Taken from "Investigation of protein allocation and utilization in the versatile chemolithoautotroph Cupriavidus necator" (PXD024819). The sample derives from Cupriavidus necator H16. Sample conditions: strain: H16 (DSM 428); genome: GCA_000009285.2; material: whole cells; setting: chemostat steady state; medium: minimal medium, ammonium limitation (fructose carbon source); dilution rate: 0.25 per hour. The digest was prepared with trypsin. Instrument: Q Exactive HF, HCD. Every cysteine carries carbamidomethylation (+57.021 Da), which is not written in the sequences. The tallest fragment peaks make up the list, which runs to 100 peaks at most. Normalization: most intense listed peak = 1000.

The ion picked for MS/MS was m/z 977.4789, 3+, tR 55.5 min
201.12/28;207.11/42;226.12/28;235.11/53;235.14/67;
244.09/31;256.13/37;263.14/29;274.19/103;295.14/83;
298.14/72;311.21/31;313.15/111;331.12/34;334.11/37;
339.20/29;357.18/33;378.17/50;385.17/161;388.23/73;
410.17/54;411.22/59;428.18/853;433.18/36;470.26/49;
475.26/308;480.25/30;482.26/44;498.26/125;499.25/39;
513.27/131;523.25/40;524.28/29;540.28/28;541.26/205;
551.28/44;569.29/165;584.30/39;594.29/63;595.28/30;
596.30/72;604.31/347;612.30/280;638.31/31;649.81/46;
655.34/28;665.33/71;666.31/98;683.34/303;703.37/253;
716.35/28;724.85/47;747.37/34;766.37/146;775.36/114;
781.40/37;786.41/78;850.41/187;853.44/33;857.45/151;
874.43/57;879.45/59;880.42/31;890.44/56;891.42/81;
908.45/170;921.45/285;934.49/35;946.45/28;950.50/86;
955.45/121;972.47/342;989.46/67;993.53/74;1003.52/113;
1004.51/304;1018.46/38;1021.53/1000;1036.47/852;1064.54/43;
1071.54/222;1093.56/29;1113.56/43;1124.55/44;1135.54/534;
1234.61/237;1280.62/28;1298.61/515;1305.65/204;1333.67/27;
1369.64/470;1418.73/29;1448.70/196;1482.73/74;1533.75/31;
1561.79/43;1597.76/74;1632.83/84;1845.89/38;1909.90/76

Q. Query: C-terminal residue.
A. Arginine, R.

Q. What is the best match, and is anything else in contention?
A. SPAEIANPAGLPSQDIAYVDAM(+15.99)VESNVR
P(correct): 99%

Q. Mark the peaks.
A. internal AY-28 = 207.11; internal PAG = 226.12; internal AY = 235.11; internal YV-28 = 235.14; internal QD = 244.09; b3 = 256.13; internal YV = 263.14; y2 = 274.19; internal PSQ-18 = 295.14; internal PAE = 298.14; internal PSQ = 313.15; internal SQD = 331.12; internal DAM(+15.99) = 334.11; internal PAGL = 339.20; a4 = 357.18; internal YVD = 378.17; b4 = 385.17; y3 = 388.23; internal PAEI = 411.22; internal PSQD = 428.18; internal VDAM(+15.99) = 433.18; a5 = 470.26; y4 = 475.26; b5-18 = 480.25; internal PAEIA = 482.26; b5 = 498.26; internal PSQDI = 541.26; b6-18 = 551.28; b6 = 569.29; internal PAEIAN = 596.30; y5 = 604.31; internal PSQDIA = 612.30; y11^2 = 649.81; a7 = 655.34; b7-18 = 665.33; b7-17 = 666.31; b7 = 683.34; y6 = 703.37; y7-64 = 786.41; y7 = 850.41; y8-64 = 857.45; b10-18 = 890.44; b10-17 = 891.42; b10 = 908.45; y8 = 921.45; y17-18^2 = 946.45; y17^2 = 955.45; y9-64 = 972.47; a11 = 993.53; b11-18 = 1003.52; b11-17 = 1004.51; y9-18 = 1018.46; b11 = 1021.53; y9 = 1036.47; y10-64 = 1071.54; y21^2 = 1124.55; y10 = 1135.54; y11-64 = 1234.61; y11 = 1298.61; y12-64 = 1305.65; b14 = 1333.67; y12 = 1369.64; y13-64 = 1418.73; b15 = 1448.70; y13 = 1482.73; y14-64 = 1533.75; b16 = 1561.79; y14 = 1597.76; b17 = 1632.83; y17-64 = 1845.89; y17 = 1909.90